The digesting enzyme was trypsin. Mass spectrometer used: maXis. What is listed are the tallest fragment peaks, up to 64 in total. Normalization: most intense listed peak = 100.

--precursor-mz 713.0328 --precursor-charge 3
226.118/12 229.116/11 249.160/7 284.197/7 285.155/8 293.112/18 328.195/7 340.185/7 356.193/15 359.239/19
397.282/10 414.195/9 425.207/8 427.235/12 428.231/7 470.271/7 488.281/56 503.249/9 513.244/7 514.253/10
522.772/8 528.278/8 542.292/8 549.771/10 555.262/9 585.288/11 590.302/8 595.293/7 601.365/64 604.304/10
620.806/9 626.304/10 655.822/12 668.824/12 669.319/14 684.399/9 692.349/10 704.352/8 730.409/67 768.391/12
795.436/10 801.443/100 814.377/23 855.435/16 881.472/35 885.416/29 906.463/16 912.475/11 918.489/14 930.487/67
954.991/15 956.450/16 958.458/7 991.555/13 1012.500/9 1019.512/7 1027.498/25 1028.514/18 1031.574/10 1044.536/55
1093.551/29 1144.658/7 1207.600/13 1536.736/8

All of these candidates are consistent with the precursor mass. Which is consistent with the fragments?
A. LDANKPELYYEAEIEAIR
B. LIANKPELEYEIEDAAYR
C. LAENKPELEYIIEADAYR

The answer is LDANKPELYYEAEIEAIR, option A.

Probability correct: 0.99
What each peak is: 229.116 b2 | 293.112 int(YE) | 340.185 int(PEL) | 359.239 y3 | 414.195 b4 | 470.271 y4-H2O | 488.281 y4 | 503.249 int(PELY) | 514.253 b9-NH3++ | 522.772 b9++ | 542.292 b5 | 595.293 b10-H2O++ | 601.365 y5 | 604.304 b10++ | 668.824 b11++ | 669.319 b11++ M+1 | 730.409 y6 | 768.391 b7 | 801.443 y7 | 881.472 b8 | 912.475 y8-H2O | 930.487 y8 | 954.991 y16++ | 1012.500 y17++ | 1027.498 b9-NH3 | 1044.536 b9 | 1093.551 y9 | 1207.600 b10 | 1536.736 b13